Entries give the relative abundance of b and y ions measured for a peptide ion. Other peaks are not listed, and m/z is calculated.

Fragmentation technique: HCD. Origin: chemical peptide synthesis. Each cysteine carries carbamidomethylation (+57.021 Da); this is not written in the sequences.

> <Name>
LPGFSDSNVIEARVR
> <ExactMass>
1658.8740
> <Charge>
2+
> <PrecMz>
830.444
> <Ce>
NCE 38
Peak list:
175.1190, 44% <y1>; 211.1441, 16% <b2>; 268.1656, 19% <b3>; 274.1874, 10% <y2>; 415.2340, 4% <b4>; 430.2885, 4% <y3>; 478.7854, 3% <y8²⁺>; 501.3256, 32% <y4>; 522.3015, 81% <y9²⁺>; 579.8149, 5% <y10²⁺>;
617.2930, 5% <b6>; 623.3309, 6% <y11²⁺>; 630.3682, 9% <y5>; 696.8651, 10% <y12²⁺>; 725.3759, 19% <y13²⁺>; 743.4523, 15% <y6>; 773.9023, 100% <y14²⁺>; 842.5207, 5% <y7>; 917.4363, 4% <b9>; 1043.5956, 24% <y9>;
1158.6226, 4% <y10>; 1245.6545, 10% <y11>; 1449.7445, 4% <y13>

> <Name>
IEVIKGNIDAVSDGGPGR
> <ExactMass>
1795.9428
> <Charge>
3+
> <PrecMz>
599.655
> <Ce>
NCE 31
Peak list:
175.1190, 8% <y1>; 243.1339, 39% <b2>; 329.1932, 6% <y3>; 342.2024, 13% <b3>; 386.2146, 8% <y4>; 443.2361, 60% <y5>; 455.2864, 1% <b4>; 491.7820, 11% <b9²⁺>; 527.3006, 5% <b10²⁺>; 558.2631, 29% <y6>;
645.2951, 100% <y7>; 671.8391, 12% <y14²⁺>; 728.3812, 4% <y15²⁺>; 744.3635, 18% <y8>; 754.4457, 6% <b7>; 777.9153, 15% <y16²⁺>; 815.4006, 11% <y9>; 842.4366, 7% <y17²⁺>; 867.5298, 2% <b8>; 930.4276, 11% <y10>;
982.5568, 8% <b9>; 1053.5939, 19% <b10>; 1214.5760, 5% <y13>

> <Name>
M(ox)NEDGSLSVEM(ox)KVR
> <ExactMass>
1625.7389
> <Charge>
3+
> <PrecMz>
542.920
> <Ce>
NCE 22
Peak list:
262.0856, 29% <b2>; 391.1282, 14% <b3>; 432.7340, 14% <y7²⁺>; 489.2761, 29% <y8²⁺>; 561.3028, 43% <y10²⁺>; 618.8163, 100% <y11²⁺>; 683.3376, 100% <y12²⁺>; 740.3590, 43% <y13²⁺>

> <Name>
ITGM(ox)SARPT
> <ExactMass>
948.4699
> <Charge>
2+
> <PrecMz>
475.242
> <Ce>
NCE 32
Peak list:
120.0655, 4% <y1>; 215.1390, 27% <b2>; 217.1183, 18% <y2>; 272.1605, 4% <b3>; 339.6656, 9% <y6²⁺>; 368.1763, 4% <y7²⁺>; 373.2194, 7% <y3>; 418.7002, 10% <y8²⁺>; 419.1959, 4% <b4>; 444.2565, 9% <y4>;
531.2885, 59% <y5>; 678.3239, 14% <y6>; 733.3661, 3% <b7>; 735.3454, 100% <y7>; 836.3931, 66% <y8>

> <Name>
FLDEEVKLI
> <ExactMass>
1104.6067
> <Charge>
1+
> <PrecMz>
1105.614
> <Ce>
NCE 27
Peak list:
261.1598, 4% <b2>; 373.2809, 27% <y3>; 376.1867, 6% <b3>; 472.3493, 15% <y4>; 505.2293, 6% <b4>; 634.2719, 42% <b5>; 730.4345, 7% <y6>; 733.3403, 49% <b6>; 861.4352, 23% <b7>; 974.5193, 100% <b8>

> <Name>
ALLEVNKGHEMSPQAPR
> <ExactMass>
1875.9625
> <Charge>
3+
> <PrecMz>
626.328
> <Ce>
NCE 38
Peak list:
175.1190, 83% <y1>; 185.1284, 100% <b2>; 272.1717, 34% <y2>; 284.6637, 18% <y5²⁺>; 298.2125, 26% <b3>; 343.2088, 10% <y3>; 471.2674, 8% <y4>; 526.7507, 20% <y9²⁺>; 555.2615, 10% <y10²⁺>; 568.3202, 78% <y5>;
619.3090, 32% <y11²⁺>; 655.3522, 58% <y6>; 676.3304, 28% <y12²⁺>; 725.8646, 21% <y13²⁺>; 786.3927, 78% <y7>; 790.3859, 25% <y14²⁺>; 846.9279, 17% <y15²⁺>; 915.4353, 79% <y8>; 1052.4941, 50% <y9>; 1109.5156, 95% <y10>;
1237.6106, 7% <y11>

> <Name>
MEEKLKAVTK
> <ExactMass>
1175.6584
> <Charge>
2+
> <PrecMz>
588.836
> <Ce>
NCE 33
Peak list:
147.1128, 64% <y1>; 248.1605, 91% <y2>; 261.0904, 100% <b2>; 347.2289, 19% <y3>; 390.1329, 36% <b3>; 394.2737, 12% <y7²⁺>; 418.2660, 37% <y4>; 458.7949, 92% <y8²⁺>; 465.2599, 5% <b8²⁺>; 515.7837, 5% <b9²⁺>;
518.2279, 16% <b4>; 523.3162, 45% <y9²⁺>; 546.3610, 46% <y5>; 631.3120, 30% <b5>; 659.4450, 72% <y6>; 759.4069, 11% <b6>; 787.5400, 52% <y7>; 830.4440, 17% <b7>; 916.5826, 73% <y8>; 929.5125, 38% <b8>;
1030.5602, 27% <b9>; 1045.6252, 25% <y9>

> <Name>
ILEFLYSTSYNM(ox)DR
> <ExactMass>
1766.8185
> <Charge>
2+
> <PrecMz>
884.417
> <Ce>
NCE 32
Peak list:
175.1190, 29% <y1>; 227.1754, 100% <b2>; 290.1459, 7% <y2>; 356.2180, 75% <b3>; 437.1813, 4% <y3>; 503.2864, 48% <b4>; 551.2242, 14% <y4>; 616.3705, 7% <b5>; 714.2875, 15% <y5>; 779.4338, 2% <b6>;
801.3196, 26% <y6>; 902.3672, 28% <y7>; 989.3993, 75% <y8>; 1152.4626, 81% <y9>; 1265.5466, 25% <y10>; 1412.6151, 14% <y11>; 1478.6873, 7% <b12>; 1541.6577, 10% <y12>